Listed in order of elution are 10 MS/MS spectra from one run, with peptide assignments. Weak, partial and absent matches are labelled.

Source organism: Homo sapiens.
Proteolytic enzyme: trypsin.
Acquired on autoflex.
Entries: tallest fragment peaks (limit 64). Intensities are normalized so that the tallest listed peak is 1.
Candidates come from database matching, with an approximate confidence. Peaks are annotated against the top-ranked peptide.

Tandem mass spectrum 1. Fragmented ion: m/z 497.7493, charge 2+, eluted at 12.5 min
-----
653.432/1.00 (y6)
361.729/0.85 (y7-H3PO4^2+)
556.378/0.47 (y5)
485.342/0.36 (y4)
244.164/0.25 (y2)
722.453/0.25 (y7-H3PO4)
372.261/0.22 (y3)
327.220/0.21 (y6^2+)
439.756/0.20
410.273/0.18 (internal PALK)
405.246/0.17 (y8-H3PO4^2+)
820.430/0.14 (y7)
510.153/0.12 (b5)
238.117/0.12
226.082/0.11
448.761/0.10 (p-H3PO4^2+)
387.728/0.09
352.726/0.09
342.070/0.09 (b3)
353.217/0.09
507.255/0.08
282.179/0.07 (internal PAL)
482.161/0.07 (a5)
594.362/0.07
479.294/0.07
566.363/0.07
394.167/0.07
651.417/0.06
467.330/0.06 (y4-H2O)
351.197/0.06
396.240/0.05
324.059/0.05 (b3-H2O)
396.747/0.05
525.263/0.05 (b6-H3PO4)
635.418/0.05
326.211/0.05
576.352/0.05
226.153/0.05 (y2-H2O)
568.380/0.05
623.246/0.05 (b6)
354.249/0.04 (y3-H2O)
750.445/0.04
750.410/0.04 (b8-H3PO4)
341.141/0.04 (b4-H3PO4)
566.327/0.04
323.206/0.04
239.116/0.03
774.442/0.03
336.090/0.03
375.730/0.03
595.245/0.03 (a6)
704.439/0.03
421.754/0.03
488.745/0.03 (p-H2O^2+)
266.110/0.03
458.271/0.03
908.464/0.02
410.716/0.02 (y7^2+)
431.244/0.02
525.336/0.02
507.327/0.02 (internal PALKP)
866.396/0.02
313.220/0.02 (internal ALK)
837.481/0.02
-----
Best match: SSS(ph)PALKPK (prob. 0.99)

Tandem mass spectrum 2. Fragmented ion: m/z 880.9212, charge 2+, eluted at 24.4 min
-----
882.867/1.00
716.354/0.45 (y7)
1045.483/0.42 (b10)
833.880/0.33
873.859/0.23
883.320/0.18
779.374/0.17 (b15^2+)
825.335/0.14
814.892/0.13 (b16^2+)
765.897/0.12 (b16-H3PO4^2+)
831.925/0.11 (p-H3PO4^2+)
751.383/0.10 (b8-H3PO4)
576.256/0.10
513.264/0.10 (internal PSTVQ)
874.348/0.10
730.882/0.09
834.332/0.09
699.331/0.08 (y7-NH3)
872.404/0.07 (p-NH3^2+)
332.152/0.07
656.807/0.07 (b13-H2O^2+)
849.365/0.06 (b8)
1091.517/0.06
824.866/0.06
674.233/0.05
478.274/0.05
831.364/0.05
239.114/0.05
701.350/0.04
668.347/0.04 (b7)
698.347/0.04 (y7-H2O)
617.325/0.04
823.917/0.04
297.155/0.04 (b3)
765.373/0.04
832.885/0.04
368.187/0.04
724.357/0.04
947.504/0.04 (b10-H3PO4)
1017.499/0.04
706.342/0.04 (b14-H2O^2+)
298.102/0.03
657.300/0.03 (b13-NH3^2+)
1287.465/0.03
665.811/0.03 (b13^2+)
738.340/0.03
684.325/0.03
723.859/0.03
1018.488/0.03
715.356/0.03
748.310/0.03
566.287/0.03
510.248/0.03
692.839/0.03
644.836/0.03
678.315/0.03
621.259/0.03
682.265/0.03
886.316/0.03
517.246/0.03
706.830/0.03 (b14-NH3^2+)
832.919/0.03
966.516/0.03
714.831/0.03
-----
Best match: APQAGSRT(ph)PVPSTVQAN (prob. 0.75) or APQAGS(ph)RTPVPSTVQAN (prob. 0.20)

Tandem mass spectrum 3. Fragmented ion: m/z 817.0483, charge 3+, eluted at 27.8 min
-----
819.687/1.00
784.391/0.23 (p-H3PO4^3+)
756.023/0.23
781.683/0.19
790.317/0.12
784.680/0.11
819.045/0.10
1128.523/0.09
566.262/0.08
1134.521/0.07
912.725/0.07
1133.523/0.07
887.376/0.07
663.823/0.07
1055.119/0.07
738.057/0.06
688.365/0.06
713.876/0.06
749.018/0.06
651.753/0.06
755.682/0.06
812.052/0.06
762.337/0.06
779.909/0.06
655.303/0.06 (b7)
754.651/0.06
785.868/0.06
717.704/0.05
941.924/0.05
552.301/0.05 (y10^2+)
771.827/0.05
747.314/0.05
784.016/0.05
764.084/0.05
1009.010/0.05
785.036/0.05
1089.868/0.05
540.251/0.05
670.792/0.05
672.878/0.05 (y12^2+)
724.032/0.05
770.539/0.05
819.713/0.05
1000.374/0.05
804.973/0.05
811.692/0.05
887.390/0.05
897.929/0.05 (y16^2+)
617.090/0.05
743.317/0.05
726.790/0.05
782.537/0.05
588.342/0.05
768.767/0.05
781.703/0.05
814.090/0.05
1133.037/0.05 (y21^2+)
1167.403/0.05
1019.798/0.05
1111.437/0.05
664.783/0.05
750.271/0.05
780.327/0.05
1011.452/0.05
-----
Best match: PSPASSQEGS(ph)PQLQHHSSGILPK (prob. 0.10) or C(cam)SC(cam)QLRSSPVQQGPGMSREQR with an M+1 precursor (prob. 0.10) or PSPASSQEGSPQLQHHS(ph)SGILPK (prob. 0.05)

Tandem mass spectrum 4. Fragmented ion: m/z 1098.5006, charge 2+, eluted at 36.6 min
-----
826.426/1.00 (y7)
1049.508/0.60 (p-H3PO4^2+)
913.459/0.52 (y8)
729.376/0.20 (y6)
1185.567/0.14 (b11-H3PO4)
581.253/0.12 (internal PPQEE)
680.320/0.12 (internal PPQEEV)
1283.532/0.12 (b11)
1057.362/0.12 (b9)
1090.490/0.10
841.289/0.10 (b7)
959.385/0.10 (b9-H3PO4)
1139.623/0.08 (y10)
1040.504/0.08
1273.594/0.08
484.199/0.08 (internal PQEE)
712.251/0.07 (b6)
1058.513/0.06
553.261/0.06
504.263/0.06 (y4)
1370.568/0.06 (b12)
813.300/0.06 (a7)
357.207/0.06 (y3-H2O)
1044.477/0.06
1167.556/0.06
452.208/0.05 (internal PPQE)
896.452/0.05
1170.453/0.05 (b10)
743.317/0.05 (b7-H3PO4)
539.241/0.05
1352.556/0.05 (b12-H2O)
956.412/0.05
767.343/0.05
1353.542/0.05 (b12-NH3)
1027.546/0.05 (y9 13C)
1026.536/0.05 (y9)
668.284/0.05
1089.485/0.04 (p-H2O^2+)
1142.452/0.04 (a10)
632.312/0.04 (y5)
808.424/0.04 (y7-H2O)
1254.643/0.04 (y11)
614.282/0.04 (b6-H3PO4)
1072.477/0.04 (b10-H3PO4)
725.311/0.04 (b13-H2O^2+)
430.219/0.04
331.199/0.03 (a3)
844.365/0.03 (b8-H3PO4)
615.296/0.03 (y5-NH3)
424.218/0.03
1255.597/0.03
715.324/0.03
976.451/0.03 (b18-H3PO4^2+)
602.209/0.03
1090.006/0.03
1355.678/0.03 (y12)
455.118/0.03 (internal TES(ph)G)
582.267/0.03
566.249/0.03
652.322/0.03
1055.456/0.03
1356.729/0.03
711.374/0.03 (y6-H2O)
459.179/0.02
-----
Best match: KTES(ph)GEETDLISPPQEEVK (prob. 0.70) or KT(ph)ESGEETDLISPPQEEVK (prob. 0.25)

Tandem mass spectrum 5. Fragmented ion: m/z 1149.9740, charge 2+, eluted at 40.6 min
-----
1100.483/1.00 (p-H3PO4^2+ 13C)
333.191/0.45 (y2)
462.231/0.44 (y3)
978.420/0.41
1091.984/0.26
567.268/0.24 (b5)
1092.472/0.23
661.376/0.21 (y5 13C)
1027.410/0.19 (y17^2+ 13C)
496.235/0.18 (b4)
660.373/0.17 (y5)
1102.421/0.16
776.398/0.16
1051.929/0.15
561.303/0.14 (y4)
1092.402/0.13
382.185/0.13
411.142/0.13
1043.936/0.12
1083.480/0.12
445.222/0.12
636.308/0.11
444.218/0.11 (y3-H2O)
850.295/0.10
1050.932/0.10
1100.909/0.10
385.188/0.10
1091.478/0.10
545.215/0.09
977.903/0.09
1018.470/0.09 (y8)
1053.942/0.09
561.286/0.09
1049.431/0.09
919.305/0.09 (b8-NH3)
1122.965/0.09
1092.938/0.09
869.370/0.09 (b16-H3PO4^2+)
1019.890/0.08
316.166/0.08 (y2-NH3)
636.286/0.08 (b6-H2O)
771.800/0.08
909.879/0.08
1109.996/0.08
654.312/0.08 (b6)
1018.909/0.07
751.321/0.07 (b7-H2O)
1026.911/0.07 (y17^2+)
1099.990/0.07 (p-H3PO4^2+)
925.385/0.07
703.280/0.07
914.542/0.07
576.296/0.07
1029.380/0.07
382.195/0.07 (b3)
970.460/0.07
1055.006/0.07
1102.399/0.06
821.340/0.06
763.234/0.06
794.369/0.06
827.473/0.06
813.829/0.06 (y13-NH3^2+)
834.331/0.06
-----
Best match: LMHNASDS(ph)EVDQDDVVEWK with an M+2 precursor (prob. 0.50) or LMHNAS(ph)DSEVDQDDVVEWK with an M+2 precursor (prob. 0.40) or LMHNASDS(ph)EVDQ(deam)DDVVEWK with an M+1 precursor (prob. 0.05)

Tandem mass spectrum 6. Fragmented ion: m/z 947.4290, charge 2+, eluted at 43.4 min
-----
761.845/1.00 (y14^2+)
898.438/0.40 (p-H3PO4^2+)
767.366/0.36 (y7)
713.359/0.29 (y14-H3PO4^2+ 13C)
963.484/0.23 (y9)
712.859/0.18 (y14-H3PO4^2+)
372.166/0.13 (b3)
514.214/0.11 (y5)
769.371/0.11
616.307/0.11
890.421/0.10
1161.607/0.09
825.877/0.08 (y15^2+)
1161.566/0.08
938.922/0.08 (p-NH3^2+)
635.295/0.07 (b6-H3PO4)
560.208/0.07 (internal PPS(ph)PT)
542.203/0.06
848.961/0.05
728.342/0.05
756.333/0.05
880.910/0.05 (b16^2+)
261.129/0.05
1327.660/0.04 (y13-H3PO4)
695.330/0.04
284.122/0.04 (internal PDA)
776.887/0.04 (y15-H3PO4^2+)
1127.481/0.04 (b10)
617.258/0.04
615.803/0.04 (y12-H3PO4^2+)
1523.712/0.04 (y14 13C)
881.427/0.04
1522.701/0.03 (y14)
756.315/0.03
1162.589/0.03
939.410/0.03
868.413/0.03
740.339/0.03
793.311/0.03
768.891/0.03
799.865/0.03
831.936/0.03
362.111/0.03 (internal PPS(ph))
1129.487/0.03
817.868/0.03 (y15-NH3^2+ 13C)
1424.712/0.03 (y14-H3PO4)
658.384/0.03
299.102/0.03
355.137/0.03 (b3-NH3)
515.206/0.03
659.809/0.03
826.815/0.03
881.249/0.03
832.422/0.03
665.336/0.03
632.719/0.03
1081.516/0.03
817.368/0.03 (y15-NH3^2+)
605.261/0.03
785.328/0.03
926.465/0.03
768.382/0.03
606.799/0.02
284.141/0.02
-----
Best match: WGQPPS(ph)PTPVPRPPDAD (prob. 0.65) or WGQPPSPT(ph)PVPRPPDAD (prob. 0.30)

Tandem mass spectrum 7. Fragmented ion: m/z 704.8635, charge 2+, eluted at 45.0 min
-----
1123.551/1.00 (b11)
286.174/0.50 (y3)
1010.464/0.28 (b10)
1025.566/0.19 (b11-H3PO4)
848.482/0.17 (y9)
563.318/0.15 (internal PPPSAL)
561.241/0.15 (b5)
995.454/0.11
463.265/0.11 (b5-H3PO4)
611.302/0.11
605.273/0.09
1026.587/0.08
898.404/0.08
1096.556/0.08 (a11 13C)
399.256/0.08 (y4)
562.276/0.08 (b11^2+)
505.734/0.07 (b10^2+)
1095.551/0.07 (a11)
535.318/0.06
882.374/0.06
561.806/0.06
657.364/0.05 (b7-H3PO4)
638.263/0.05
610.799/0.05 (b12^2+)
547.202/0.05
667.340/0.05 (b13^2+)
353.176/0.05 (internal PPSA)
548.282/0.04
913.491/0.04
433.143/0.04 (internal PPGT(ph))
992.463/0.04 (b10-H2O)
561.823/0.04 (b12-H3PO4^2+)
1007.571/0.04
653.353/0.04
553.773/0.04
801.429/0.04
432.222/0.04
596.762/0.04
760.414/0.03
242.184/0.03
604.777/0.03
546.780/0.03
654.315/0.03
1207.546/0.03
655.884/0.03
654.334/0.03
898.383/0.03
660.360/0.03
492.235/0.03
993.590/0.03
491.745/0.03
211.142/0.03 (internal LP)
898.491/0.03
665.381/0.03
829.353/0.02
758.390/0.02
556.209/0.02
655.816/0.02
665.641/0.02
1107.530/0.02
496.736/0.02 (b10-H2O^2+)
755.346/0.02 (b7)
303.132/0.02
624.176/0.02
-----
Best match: KPPGT(ph)PPPSALPLG (prob. 0.90)

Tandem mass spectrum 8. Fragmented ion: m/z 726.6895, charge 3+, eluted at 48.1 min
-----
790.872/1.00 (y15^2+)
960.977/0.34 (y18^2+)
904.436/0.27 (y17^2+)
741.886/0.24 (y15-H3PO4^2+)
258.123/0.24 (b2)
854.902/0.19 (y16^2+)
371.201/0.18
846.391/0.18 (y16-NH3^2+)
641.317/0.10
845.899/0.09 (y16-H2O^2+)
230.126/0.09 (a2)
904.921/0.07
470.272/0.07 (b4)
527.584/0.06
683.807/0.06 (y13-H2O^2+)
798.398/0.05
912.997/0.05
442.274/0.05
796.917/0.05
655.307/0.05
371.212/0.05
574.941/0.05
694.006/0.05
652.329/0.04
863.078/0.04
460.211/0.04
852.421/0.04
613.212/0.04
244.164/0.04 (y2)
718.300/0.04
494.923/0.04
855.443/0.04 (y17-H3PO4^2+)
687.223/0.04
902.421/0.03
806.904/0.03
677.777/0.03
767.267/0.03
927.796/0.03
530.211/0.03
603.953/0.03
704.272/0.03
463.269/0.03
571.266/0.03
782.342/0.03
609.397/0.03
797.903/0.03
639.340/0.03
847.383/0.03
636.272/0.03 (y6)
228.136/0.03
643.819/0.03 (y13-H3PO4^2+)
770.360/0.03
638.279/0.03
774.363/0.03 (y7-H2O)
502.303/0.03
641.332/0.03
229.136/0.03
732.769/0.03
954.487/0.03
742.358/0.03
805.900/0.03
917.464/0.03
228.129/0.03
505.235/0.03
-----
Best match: AWIVQPVSGAVYDRPGAS(ph)PK (prob. 0.90)

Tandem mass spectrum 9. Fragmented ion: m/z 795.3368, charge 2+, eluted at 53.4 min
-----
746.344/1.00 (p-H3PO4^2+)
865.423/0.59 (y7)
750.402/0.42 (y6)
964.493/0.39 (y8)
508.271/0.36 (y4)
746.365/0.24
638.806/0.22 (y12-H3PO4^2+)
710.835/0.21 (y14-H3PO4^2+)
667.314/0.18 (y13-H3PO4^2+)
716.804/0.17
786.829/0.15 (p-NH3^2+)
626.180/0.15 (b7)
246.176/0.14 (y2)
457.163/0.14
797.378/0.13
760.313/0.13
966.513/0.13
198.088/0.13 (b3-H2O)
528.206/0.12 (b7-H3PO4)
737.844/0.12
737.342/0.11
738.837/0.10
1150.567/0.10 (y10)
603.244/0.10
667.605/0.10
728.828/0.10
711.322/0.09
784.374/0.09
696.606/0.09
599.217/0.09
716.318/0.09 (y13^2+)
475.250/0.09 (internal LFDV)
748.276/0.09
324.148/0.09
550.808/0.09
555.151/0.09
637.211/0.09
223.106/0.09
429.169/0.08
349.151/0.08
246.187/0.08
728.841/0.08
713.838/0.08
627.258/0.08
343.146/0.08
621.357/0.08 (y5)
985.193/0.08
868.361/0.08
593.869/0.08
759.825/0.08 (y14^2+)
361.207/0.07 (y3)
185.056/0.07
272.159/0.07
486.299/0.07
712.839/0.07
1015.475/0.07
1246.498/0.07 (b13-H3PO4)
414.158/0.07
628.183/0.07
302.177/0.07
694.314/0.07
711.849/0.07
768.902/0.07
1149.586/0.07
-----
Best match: ASGGS(ph)GEVDELFDVK (prob. 0.98)

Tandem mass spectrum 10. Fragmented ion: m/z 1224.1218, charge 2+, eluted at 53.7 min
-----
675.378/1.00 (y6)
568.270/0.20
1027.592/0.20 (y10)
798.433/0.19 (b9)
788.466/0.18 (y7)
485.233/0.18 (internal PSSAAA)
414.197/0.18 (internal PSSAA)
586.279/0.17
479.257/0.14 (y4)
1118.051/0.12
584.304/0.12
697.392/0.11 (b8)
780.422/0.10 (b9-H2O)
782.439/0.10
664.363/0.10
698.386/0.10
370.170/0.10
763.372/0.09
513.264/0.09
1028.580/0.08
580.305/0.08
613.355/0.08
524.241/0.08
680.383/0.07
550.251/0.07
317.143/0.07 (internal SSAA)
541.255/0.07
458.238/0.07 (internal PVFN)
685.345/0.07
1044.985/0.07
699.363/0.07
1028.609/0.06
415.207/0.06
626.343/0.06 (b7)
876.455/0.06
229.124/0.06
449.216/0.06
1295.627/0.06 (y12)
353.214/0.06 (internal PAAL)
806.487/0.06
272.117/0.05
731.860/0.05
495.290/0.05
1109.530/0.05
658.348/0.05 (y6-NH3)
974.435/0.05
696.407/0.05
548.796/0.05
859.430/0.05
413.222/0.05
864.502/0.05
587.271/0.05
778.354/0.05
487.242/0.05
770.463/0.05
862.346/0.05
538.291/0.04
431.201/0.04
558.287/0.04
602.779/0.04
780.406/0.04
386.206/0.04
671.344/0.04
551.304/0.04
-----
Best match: VLPSSAAATPQQTS(ph)PAALPVFNAK with an M+1 precursor (prob. 0.80) or VLPSSAAATPQQT(ph)SPAALPVFNAK with an M+1 precursor (prob. 0.10)